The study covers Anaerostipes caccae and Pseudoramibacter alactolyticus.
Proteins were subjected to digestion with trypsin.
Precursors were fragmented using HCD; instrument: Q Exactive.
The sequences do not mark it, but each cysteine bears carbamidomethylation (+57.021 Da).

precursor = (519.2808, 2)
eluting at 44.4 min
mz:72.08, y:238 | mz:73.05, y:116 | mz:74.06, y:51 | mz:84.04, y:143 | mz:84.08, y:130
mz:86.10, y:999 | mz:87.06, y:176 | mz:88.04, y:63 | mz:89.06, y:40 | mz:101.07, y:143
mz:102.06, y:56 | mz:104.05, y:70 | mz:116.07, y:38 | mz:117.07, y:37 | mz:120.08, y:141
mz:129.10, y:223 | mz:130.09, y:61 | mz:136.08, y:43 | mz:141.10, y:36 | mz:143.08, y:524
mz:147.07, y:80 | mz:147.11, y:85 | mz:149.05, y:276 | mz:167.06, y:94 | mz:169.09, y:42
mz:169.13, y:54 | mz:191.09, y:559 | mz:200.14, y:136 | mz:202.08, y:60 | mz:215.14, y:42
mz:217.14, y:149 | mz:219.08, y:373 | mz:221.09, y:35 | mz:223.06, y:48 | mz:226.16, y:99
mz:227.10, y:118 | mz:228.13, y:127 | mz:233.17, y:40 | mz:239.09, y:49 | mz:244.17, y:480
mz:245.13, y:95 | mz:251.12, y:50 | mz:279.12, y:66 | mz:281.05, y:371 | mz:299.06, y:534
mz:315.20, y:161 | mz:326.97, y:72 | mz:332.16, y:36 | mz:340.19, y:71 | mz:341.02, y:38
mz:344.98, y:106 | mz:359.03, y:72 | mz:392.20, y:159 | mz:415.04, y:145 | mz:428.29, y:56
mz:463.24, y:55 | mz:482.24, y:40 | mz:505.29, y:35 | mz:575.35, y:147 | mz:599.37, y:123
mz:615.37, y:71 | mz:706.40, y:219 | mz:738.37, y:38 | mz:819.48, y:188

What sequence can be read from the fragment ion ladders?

The precursor ion at m/z 519.2808 carries charge 2+, so its neutral mass is 1036.547 Da.

y series, read from the C-terminus, starting from water plus a proton (19.018):
y1 147.11: +128.09 = K
y2 244.17: +97.06 = P
y3 315.20: +71.03 = A
y4 428.29: +113.09 = L/I
y5 575.35: +147.06 = F
y6 706.40: +131.05 = M
y7 819.48: +113.08 = L/I
Beyond the last y ion, up to the whole peptide (MH+): 218.07 = a mass that would fit A + M(+15.99), or M + S

b series, reading in from the N-terminus, initial value a proton (1.007):
b2 219.08: +218.07 = a mass that would fit A + M(+15.99), or M + S
b3 332.16: +113.08 = L/I

That gives [218.07]LMFLAPK; these steps do not settle the rest. Leu and Ile weigh the same, so both are written L.

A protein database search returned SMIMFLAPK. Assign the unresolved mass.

SM weighs 218.073, for the gap of 218.07.
The peptide's calculated mass is 1036.545 Da.

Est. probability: 0.99
Ions assigned: 84.08 is K-NH3 immonium; 86.10 is L/I immonium; 104.05 is M immonium; 120.08 is F immonium; 129.10 is y1-H2O; 130.09 is y1-NH3; 147.11 is y1; 191.09 is a2; 219.08 is b2; 226.16 is y2-H2O; 244.17 is y2; 315.20 is y3; 332.16 is b3; 392.20 is internal-IMF; 428.29 is y4; 463.24 is internal-MFLA; 575.35 is y5; 706.40 is y6; 819.48 is y7